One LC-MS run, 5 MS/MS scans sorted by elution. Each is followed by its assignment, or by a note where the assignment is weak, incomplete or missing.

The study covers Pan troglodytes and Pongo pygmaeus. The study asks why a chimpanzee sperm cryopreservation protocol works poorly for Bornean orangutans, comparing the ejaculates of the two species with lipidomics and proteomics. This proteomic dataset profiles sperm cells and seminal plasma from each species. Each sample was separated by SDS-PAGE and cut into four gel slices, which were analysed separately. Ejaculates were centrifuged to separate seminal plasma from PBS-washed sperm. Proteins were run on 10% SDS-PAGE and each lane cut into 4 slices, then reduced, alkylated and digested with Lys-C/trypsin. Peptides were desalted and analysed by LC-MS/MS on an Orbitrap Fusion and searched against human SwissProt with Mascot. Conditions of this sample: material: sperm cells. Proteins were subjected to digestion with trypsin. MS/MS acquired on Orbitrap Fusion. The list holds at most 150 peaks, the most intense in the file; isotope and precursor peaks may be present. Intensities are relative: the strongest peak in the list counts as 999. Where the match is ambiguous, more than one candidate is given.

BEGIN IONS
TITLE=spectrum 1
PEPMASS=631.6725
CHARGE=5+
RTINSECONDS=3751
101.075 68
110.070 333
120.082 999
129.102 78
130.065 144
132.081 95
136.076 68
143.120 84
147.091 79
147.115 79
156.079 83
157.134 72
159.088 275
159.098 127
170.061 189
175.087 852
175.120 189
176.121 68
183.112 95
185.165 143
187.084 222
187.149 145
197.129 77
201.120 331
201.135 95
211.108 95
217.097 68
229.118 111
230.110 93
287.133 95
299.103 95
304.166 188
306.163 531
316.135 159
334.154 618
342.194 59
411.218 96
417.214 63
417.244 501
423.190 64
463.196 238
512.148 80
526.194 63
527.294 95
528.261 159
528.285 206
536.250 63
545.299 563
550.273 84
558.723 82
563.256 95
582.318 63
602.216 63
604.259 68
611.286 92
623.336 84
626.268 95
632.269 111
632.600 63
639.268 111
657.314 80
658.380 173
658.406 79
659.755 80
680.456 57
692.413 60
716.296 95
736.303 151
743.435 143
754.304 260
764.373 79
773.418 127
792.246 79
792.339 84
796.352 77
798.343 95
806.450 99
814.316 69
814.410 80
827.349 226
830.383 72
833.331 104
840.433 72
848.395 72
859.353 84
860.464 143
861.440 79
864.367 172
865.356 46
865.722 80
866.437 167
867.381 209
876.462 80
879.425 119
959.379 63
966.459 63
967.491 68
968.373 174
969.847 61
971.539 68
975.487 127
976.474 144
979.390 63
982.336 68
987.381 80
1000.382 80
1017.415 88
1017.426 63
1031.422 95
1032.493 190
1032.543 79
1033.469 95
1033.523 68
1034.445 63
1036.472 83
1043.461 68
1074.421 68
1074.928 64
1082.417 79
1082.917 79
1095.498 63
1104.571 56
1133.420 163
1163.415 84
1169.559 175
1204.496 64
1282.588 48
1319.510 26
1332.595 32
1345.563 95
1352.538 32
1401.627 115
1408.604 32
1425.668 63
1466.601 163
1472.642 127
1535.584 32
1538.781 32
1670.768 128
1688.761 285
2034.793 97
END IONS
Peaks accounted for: imm. F = 120.08 | b2 = 334.15 | y4 = 545.30 | a2 = 306.16 | y3 = 417.24 | imm. H = 110.07 | y15 = 1688.76 | b3 = 463.20 | y22³⁺ = 827.35 | y4-NH3 = 528.29 | y9 = 1032.49 | y1 = 175.12 | y2 = 304.17 | y10 = 1169.56 | y5 = 658.38 | b12 = 1466.60 | y7 = 860.46 | y15-H2O = 1670.77 | y6 = 773.42 | y8 = 975.49 | internal EV = 229.12 | y4-H2O = 527.29 | b9-H2O²⁺ = 563.26 | y21³⁺ = 798.34 | internal EV-H2O = 211.11 | y2-NH3 = 287.13 | b11²⁺ = 657.31 | imm. Y = 136.08 | internal TGTY = 423.19 | y11 = 1332.60
Call: FWEVISDEHGIDPTGTYHGDSDLQLER with a calcium ion in place of two protons (+37.947 Da); the site is not settled
Probability: 90%
Other contenders: none

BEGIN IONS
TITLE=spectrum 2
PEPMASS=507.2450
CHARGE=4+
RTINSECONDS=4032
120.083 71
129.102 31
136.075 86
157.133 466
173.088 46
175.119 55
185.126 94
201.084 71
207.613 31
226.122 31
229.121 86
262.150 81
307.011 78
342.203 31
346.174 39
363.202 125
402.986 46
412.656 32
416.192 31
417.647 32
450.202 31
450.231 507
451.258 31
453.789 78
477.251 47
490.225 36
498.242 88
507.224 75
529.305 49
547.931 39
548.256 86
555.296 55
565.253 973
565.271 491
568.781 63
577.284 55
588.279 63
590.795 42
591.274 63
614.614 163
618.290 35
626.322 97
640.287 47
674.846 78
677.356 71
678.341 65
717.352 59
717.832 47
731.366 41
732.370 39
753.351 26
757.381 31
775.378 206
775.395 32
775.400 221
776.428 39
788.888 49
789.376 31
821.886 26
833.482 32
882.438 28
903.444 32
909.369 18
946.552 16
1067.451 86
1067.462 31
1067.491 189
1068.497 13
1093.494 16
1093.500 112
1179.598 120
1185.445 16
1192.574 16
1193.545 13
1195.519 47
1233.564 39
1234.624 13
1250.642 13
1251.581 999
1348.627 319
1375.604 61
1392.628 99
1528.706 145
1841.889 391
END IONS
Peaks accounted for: b12 = 1251.58 | y5 = 565.25 | y4 = 450.23 | a2 = 157.13 | y17 = 1841.89 | b13 = 1348.63 | y14 = 1528.71 | y3 = 363.20 | b2 = 185.13 | imm. Y = 136.08 | y2 = 262.15 | y6 = 678.34 | y1 = 175.12 | y11 = 1195.52 | y3-NH3 = 346.17 | b12-H2O = 1233.56 | y7 = 775.40 | y7-H2O = 757.38
Call: AIAELGIYPAVDPLDSTSR with a calcium ion in place of two protons (+37.947 Da); the site is not settled
Probability: 90%
Other contenders: none

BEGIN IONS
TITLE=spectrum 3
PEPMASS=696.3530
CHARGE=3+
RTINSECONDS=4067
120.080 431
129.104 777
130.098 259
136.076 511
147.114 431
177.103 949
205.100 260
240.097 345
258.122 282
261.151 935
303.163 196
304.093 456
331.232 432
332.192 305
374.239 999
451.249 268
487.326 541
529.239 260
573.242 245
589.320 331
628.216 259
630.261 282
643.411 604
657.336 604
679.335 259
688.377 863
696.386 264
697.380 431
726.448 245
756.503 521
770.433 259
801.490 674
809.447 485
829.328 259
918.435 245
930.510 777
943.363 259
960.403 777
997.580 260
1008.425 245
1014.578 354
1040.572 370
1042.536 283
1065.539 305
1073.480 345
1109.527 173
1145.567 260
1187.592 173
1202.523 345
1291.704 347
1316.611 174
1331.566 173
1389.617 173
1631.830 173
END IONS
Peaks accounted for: -
Call: unassigned

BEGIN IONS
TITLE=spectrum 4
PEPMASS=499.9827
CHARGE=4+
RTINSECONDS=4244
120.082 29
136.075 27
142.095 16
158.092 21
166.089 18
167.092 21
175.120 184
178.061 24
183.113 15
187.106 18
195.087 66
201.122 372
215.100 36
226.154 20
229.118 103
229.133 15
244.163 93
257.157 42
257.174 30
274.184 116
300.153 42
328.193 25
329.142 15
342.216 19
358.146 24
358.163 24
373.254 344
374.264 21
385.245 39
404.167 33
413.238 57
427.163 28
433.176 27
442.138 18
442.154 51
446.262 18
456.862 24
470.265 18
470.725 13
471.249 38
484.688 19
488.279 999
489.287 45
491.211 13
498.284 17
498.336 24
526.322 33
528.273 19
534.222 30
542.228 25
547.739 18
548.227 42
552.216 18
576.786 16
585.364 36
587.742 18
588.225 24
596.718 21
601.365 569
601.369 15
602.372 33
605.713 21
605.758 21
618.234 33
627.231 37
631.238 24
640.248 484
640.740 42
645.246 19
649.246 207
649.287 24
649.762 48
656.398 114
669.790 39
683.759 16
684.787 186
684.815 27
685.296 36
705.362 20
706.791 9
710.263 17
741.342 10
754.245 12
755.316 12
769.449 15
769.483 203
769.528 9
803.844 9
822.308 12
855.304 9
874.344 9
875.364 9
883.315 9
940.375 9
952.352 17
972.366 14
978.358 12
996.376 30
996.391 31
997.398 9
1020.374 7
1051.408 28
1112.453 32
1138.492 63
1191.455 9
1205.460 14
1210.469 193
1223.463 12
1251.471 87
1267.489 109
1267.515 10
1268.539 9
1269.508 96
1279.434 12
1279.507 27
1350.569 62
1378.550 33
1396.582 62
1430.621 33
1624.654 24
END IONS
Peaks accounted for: y4 = 488.28 | y5 = 601.37 | b12-H2O²⁺ = 640.25 | internal LD-CO = 201.12 | y3 = 373.25 | b12²⁺ = 649.25 | b11 = 1210.47 | y1 = 175.12 | y2 = 274.18 | internal LD = 229.12 | b2 = 195.09 | b13 = 1396.58 | internal AELV = 413.24 | b8²⁺ = 442.15 | y4 M+1 = 489.29 | y2-NH3 = 257.16 | b10²⁺ = 548.23 | y4-NH3 = 471.25 | b13-H2O = 1378.55 | y5 M+1 = 602.37 | b9 = 996.38 | imm. Y = 136.08 | b12-H2O = 1279.51 | b15 = 1624.65 | b3 = 358.15 | a2 = 167.09 | y1-NH3 = 158.09 | y4-H2O = 470.27 | internal SV = 187.11 | y7-H2O = 769.45 | b9-H2O = 978.36 | b7 = 754.25 | b14²⁺ = 755.32 | b15-H2O²⁺ = 803.84
Call: GHYTEGAELVDSVLDVVR + a calcium ion in place of two protons (+37.947 Da) (site open)
Probability: 90%
Other contenders: none

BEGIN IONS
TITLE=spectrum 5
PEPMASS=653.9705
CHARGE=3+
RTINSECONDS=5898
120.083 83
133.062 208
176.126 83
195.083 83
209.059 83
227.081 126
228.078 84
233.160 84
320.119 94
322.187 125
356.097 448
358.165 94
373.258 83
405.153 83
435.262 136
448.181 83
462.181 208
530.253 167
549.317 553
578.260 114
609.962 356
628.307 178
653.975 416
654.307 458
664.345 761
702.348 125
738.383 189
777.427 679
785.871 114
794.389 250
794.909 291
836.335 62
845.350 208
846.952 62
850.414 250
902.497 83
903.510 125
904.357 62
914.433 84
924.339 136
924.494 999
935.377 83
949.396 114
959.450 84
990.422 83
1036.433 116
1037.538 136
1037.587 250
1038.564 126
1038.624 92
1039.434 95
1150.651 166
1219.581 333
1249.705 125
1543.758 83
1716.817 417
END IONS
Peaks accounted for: y7 = 924.49 | y5 = 664.35 | y6 = 777.43 | y4 = 549.32 | precursor³⁺ M+1 = 654.31 | y14 = 1716.82 | precursor³⁺ = 653.98 | y13²⁺ = 794.39 | y14-NH3²⁺ = 850.41 | y8 = 1037.59 | y9 = 1150.65 | y2 = 322.19 | b9 = 1036.43 | y13-NH3²⁺ = 785.87 | y15-NH3²⁺ = 914.43 | imm. F = 120.08
Call: DQEGQDVLLFIDNIFR plus a calcium ion in place of two protons (+37.947 Da), site not determined
Probability: 90%
Other contenders: none